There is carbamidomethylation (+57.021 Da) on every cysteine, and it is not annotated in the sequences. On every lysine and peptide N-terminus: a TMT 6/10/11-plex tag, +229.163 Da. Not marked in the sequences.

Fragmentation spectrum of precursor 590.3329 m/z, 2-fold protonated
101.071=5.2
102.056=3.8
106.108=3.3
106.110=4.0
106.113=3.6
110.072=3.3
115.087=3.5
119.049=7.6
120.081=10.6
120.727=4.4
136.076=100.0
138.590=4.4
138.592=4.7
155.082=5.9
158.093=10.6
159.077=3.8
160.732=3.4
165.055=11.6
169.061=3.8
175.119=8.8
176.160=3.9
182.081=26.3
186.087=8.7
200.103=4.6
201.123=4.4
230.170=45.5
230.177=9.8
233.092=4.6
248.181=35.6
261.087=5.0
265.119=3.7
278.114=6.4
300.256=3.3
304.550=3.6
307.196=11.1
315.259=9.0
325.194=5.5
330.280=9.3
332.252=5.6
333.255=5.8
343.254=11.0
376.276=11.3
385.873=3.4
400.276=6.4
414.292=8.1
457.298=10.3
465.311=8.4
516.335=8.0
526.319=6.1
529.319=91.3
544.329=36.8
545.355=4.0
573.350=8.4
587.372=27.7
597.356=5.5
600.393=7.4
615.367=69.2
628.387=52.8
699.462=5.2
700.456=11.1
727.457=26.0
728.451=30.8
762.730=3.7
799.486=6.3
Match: LGGSALAQAY
Estimated probability: 0.99
Mods: only the fixed ones; Share of listed intensity explained: 47%; Bonds covered: 8 of 9; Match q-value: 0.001; Measured neutral mass: 1178.651 Da; Residues the ladder does not order: Q8-A9
Assignments:
101.07  Imm-Q
136.08  Imm-Y
182.08  y1
230.17  tag ion
315.26  a1
343.25  b1
400.28  b2
457.30  b3
516.34  a4
526.32  b4-H2O
544.33  b4
587.37  a5
597.36  b5-H2O
615.37  b5
700.46  a6
728.45  b6
799.49  b7

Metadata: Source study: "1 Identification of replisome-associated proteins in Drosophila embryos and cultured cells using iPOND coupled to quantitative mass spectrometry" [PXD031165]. Sample origin: Drosophila melanogaster. Enzyme: trypsin. Frag. method: HCD.